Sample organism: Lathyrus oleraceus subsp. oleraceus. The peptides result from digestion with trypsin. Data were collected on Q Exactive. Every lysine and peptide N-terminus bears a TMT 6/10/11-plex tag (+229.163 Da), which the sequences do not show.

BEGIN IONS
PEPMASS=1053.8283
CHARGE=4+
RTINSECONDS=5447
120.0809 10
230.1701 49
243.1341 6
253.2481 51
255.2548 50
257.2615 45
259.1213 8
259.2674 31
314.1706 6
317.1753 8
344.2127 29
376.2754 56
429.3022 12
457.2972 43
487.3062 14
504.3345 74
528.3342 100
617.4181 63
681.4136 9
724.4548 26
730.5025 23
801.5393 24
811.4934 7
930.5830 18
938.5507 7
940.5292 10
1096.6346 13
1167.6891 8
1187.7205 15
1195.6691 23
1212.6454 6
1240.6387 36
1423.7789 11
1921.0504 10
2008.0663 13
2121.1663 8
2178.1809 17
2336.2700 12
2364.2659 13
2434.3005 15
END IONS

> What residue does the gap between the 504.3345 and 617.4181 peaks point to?
Difference 113.0836, in line with leucine or isoleucine (L/I) (residue mass 113.0841).

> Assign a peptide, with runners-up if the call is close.
NLAPVSEGGGEPPKESLGWAIDTNFGSLEALIQK 99%

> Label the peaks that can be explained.
376.2754 y1
504.3345 y2
617.4181 y3
730.5025 y4
801.5393 y5
930.5830 y6
1187.7205 y9
344.2127 b1
457.2972 b2
528.3342 b3
724.4548 b5
811.4934 b6
940.5292 b7
1240.6387 b11
1921.0504 b15
2008.0663 b16
2121.1663 b17
2178.1809 b18
2364.2659 b19
487.3062 y2-NH3
429.3022 a2
1212.6454 a11
2336.2700 a19
243.1341 LE internal
314.1706 LEA internal
681.4136 EPPK internal
120.0809 imm. F
230.1701 tag ion

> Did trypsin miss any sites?
Yes; the enzyme missed 1, after K14.

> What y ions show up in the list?
y1, y2, y3, y4, y5, y6 and y9.

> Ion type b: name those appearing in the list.
b1, b2, b3, b5, b6, b7, b11, b15, b16, b17, b18 and b19.